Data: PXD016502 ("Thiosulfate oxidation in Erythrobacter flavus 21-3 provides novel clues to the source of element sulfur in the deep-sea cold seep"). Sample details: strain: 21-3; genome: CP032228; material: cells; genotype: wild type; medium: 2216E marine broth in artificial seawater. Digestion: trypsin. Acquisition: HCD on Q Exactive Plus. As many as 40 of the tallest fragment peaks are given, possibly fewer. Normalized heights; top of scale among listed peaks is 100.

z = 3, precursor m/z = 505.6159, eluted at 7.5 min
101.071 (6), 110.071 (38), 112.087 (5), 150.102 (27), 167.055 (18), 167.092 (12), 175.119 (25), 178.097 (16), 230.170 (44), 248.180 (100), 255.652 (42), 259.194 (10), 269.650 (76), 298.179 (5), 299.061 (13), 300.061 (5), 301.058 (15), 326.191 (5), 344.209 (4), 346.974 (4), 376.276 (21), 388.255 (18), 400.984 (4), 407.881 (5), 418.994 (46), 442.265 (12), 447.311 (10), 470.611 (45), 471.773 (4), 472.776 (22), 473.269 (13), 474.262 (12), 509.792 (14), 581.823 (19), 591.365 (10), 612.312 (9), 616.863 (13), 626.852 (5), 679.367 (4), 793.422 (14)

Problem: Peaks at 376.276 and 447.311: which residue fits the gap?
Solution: Gap: 71.035 | Match: alanine (A) | Residue mass: 71.037

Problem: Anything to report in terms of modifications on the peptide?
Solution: Yes, modified as follows: a TMT 6/10/11-plex tag on the N-terminus, carbamidomethylation on H2 and a TMT 6/10/11-plex tag on K10.

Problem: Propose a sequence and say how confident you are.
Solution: (+229.16)-NH(+57.02)LASDGSAK(+229.16)
Probability correct: 90%
Competing matches: none

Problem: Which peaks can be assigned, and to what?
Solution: y1 at 376.276, y2 at 447.311, y4 at 591.365, y6 at 793.422, b1 at 344.209, b2++ at 269.650, b3++ at 326.191, imm(H) at 110.071, intact tag at 230.170

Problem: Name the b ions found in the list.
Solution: b1, b2 and b3.

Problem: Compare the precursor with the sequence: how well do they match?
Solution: Theoretical m/z = 505.6158, thus error = +0.3 ppm.

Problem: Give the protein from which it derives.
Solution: Response receiver domain-containing protein (D0Y83_01760, A0A5P6N877), residues 443 to 452.

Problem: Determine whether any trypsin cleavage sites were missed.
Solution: There are none.